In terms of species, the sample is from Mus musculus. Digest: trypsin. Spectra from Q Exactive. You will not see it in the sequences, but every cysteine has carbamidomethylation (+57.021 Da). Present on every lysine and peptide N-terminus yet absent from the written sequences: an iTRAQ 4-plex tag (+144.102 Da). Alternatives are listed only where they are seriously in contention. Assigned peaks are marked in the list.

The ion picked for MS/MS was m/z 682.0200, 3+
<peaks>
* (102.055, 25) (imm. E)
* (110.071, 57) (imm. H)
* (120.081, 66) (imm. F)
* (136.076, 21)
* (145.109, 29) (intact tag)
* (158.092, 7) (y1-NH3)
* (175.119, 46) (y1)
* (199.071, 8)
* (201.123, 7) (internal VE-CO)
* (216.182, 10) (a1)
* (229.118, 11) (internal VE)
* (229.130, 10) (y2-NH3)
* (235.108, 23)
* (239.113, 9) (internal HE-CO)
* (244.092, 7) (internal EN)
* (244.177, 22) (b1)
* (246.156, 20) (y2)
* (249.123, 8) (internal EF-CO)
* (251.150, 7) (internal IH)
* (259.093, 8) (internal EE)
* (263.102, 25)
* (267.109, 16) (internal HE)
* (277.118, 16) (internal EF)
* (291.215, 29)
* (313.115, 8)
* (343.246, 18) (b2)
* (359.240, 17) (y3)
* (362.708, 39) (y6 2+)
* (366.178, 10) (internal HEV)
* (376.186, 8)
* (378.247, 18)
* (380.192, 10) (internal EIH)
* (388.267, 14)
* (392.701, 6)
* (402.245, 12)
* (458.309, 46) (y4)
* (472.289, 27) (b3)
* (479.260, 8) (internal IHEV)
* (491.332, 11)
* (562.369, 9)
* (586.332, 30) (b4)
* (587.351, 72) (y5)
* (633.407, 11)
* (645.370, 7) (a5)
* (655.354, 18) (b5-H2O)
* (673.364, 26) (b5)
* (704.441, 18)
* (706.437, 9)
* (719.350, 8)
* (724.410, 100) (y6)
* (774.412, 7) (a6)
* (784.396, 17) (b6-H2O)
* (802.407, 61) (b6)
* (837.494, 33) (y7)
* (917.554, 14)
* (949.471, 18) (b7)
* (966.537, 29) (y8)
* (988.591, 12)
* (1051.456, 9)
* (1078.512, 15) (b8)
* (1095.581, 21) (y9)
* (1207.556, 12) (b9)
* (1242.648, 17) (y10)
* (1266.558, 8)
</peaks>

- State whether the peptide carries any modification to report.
  No modification to report.

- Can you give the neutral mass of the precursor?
  Neutral mass: 2043.038 Da; formula: (m/z − 1.00728) × 3.

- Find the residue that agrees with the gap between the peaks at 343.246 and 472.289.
  Gap of 129.043 observed, consistent with residue mass 129.043 for glutamate (E).

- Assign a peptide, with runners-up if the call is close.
  VVENSEFEEIHEVIAR (confidence 0.99)